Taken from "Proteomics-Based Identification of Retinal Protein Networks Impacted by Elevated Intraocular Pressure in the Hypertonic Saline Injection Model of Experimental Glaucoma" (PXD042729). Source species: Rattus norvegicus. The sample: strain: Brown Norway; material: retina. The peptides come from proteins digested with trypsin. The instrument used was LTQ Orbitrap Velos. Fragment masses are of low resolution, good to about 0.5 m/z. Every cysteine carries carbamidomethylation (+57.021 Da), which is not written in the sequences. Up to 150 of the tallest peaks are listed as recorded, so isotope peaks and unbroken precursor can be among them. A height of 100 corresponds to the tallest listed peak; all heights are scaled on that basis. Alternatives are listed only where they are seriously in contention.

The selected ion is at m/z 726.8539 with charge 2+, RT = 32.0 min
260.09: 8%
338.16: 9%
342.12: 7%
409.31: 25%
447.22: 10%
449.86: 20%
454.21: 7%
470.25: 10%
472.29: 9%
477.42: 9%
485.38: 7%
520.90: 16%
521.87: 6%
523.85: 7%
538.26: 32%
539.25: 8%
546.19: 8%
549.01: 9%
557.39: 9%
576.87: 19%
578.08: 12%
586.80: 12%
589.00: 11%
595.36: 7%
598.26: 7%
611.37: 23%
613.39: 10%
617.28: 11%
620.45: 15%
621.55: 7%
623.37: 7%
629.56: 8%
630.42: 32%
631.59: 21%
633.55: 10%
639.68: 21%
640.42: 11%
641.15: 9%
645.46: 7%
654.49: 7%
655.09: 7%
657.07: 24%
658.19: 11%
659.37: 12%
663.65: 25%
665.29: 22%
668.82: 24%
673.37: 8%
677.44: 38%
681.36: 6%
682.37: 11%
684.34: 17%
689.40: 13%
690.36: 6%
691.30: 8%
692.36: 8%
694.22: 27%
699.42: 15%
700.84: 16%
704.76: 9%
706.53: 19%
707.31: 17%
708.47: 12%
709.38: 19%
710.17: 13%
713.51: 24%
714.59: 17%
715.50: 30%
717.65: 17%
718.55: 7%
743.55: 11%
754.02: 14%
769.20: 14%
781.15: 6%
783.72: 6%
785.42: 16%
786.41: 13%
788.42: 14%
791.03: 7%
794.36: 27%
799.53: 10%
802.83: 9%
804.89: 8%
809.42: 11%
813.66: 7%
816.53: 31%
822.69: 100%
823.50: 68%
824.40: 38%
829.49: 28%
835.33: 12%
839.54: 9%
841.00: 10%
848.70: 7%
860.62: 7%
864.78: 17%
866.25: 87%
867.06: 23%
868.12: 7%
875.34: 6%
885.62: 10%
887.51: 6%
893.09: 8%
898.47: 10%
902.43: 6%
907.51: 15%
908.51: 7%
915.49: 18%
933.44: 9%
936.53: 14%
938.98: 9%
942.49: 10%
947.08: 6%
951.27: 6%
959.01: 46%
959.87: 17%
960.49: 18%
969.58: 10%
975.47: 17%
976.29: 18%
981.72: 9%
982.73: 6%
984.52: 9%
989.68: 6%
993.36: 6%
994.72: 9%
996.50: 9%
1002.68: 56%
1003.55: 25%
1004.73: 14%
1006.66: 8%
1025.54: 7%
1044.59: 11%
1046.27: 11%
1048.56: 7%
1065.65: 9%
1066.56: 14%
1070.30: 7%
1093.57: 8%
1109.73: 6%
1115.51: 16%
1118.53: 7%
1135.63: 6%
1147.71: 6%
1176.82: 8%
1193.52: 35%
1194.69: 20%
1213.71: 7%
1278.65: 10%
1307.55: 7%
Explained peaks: 338.16 y2 +YR, 409.31 y3 +A, 538.26 y4 +E, 823.50 y6 +VW, 936.53 y7 +I, 1065.65 y8 +E, 1193.52 y9 +Q, 677.44 y10++ +C, 260.09 b2 +VC, 630.42 b5 +QEI, 915.49 b7 +VW, 1044.59 b8 +E, 1115.51 b9 +A, 1278.65 b10 +Y, 1048.56 y8-NH3, 613.39 b5-NH3, 898.47 b7-NH3, 887.51 a7, 539.25 y4 isotope, 824.40 y6 isotope, 1194.69 y9 isotope
Best hit: VCQEIVWEAYR, probability 0.99
Modified residues: only the fixed ones | Elemental formula: C65H97N17O19S | Calculated mass: 1451.6867 Da | Precursor mass error: +4.5 ppm | Matched intensity: 19% | Cleavages seen: 9 of 10 | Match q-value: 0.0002 | Taxon: Rattus norvegicus | Observed mass: 1451.693 Da